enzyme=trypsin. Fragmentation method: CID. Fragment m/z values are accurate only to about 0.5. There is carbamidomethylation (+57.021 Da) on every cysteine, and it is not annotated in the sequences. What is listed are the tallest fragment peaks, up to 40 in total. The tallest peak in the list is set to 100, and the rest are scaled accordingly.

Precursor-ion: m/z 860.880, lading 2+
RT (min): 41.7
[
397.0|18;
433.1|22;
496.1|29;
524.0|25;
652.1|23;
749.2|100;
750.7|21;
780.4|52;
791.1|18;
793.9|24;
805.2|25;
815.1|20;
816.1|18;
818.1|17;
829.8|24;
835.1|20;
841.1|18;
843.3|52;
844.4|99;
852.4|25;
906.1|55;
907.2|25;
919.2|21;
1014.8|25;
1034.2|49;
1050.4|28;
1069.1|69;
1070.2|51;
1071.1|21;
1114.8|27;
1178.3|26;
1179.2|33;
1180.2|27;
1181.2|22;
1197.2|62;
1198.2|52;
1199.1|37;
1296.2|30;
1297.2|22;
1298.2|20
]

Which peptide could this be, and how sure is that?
{"GYGFVQYDNDESAQK": "99%"}

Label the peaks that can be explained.
y_9: 1069.1
y_10: 1197.2
y_8: 906.1
y_10 M+1: 1198.2
y_9 M+1: 1070.2
y_11: 1296.2
a_5: 496.1
p-NH3++: 852.4
y_8 M+1: 907.2
b_5: 524.0
b_6: 652.1
y_4: 433.1
y_11 M+1: 1297.2
y_13++: 750.7
b_7: 815.1
a_4: 397.0
y_7: 791.1

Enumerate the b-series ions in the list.
b5, b6 and b7.

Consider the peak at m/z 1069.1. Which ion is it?
At m/z 1069.1 the ion is y_9, which denotes the last 9 residues (YDNDESAQK), charge 1+.

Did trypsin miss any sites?
None were missed.